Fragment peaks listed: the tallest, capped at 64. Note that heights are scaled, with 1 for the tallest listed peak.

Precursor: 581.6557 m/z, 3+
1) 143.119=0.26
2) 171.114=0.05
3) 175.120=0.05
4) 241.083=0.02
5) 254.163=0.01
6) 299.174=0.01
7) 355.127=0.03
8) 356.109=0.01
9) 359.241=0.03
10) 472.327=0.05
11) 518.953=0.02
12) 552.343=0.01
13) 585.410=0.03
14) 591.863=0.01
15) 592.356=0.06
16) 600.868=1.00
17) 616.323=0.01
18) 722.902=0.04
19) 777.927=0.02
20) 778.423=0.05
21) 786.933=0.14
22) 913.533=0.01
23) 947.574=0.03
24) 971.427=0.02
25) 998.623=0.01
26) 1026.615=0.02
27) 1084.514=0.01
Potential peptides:
1. GLQEDPRFSQLLALR - firm
Precursor error: -1.3 ppm | Explained intensity: 93% | Order not fixed by the main ion series: G1-L2, E4-D5, F8-Q10, A13-L14
Peaks accounted for:
* 175.12 = y1
* 359.24 = y3
* 472.33 = y4
* 585.41 = y5
* 947.57 = y8
* 552.34 = y9²⁺
* 600.87 = y10²⁺
* 722.90 = y12²⁺
* 786.93 = y13²⁺
* 171.11 = b2
* 299.17 = b3
* 591.86 = y10-H2O²⁺
* 592.36 = y10-NH3²⁺
* 777.93 = y13-H2O²⁺
* 778.42 = y13-NH3²⁺
* 143.12 = a2
* 254.16 = PR internal
* 616.32 = PRFSQ internal

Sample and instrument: Sample species: Trichoplusia ni. Sample details: strain: High Five cells; material: purified recombinant human UBR4/KCMF1/CALM1 complex with copurified insect proteins; extract: HisTrap affinity and size-exclusion purification. Proteins were digested with trypsin. Fragmentation was carried out by HCD, with Orbitrap Exploris 480 as the instrument.